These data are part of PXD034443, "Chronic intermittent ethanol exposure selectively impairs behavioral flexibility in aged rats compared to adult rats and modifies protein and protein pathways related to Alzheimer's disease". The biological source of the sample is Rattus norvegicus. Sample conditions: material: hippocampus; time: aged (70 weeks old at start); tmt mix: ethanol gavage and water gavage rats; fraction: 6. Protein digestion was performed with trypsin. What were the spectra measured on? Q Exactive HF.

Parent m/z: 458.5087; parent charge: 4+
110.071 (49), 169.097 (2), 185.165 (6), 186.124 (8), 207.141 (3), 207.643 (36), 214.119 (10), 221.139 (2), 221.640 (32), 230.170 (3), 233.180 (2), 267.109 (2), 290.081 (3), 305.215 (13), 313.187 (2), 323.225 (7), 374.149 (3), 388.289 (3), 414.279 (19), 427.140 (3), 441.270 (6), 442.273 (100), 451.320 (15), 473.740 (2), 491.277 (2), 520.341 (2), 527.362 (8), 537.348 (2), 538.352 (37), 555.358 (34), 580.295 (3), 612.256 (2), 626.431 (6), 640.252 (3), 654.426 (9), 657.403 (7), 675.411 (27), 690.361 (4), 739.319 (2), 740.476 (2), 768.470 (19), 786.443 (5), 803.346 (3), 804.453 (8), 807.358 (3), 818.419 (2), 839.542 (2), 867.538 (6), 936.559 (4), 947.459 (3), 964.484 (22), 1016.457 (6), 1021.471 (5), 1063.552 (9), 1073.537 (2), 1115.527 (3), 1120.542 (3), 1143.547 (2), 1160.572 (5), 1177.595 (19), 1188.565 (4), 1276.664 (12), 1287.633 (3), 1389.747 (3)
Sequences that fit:
1) [TMTpro]-HLVNVC[Carbamidomethyl]EHSK[TMTpro] | near certain
Elemental formula: C67[13C]14H133N19[15N]4O22S
Theoretical neutral mass: 1830.0067 Da
Precursor mass error: -0.6 ppm
Explained intensity: 81%
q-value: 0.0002
Protein match: Oligophrenin-1 (Ophn1, P0CAX5)
Position in protein: 506-515
Species: Rattus norvegicus
Observed mass: 1830.006 Da
Order taken from the database: none
Interpreted peaks: 110.071 [immonium H], 186.124 [int(VN-CO)], 214.119 [int(VN)], 221.640 [b1 2+], 267.109 [int(EH)], 290.081 [int(C[Carbamidomethyl]E)], 305.215 [tag ion], 313.187 [int(VNV)], 374.149 [int(NVC[Carbamidomethyl])], 414.279 [a1], 427.140 [int(C[Carbamidomethyl]EH)], 442.273 [b1], 451.320 [y1], 473.740 [y5-H2O 2+], 520.341 [y2-H2O], 527.362 [a2], 537.348 [b2-H2O], 538.352 [y2], 555.358 [b2], 580.295 [y7-H2O 2+], 626.431 [a3], 654.426 [b3], 657.403 [y3-H2O], 675.411 [y3], 740.476 [a4], 768.470 [b4], 786.443 [y4-H2O], 804.453 [y4], 839.542 [a5], 867.538 [b5], 947.459 [y5-NH3], 964.484 [y5], 1063.552 [y6], 1160.572 [y7-NH3], 1177.595 [y7], 1276.664 [y8], 1389.747 [y9]